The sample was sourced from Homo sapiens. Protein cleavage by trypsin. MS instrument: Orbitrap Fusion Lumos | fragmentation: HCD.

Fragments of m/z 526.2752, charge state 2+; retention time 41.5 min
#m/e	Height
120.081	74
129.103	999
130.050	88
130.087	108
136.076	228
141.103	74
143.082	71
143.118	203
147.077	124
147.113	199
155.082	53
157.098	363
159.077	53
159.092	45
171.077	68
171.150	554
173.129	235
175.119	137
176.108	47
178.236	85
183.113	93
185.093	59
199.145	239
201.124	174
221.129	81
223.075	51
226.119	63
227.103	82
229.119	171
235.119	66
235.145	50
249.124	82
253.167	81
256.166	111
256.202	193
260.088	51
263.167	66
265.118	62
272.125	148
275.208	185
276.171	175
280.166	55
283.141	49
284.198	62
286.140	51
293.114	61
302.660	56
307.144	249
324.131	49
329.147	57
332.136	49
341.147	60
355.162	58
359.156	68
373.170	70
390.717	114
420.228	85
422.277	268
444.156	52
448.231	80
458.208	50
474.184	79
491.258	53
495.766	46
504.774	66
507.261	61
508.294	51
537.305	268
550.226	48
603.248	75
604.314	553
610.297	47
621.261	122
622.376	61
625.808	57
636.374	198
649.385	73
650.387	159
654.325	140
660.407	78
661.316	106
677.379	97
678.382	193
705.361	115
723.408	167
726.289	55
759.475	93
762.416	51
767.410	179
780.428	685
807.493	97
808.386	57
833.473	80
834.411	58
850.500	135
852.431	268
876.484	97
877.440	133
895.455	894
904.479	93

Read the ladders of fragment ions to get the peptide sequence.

Precursor neutral mass is 1050.536 Da (m/z 526.2752, charge state 2+).

y ladder, starting at 19.018 for water plus a proton, read from the C-terminus:
y1 147.113: +128.095 = K
y2 275.208: +128.095 = K
y3 422.277: +147.069 = F
y4 537.305: +115.028 = D
y5 636.374: +99.069 = V
y6 723.408: +87.034 = S
y7 780.428: +57.020 = G
y8 895.455: +115.027 = D
Subtracting the last y ion from MH+: 156.09 = perhaps R, or G + V (order unknown)

b series from the N-terminal end, starting value H+ (1.007):
b ion 157.098: +156.091 = perhaps R, or G + V (order unknown)
b ion 272.125: +115.027 = D
b ion 329.147: +57.022 = G

So far the sequence reads (156.091 Da)DGSVDFKK, with masses in place of the unread parts.

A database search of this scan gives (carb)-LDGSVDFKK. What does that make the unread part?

(carb)-L accounts for the 156.091 gap (calc. 156.090).
Whole peptide: calculated 1050.535 Da, measured 1050.536.

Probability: 0.85
Assignments:
m/z 129.103: a1
m/z 895.455: y8
m/z 780.428: y7
m/z 157.098: b1
m/z 537.305: y4
m/z 422.277: y3
m/z 147.113: y1
m/z 636.374: y5
m/z 275.208: y2
m/z 723.408: y6
m/z 272.125: b2
m/z 877.440: y8-H2O
m/z 390.717: y7 2+
m/z 130.087: y1-NH3
m/z 448.231: y8 2+
m/z 120.081: F immonium
m/z 359.156: internal-DGSV
m/z 329.147: b3
m/z 260.088: internal-DGS
m/z 762.416: y7-H2O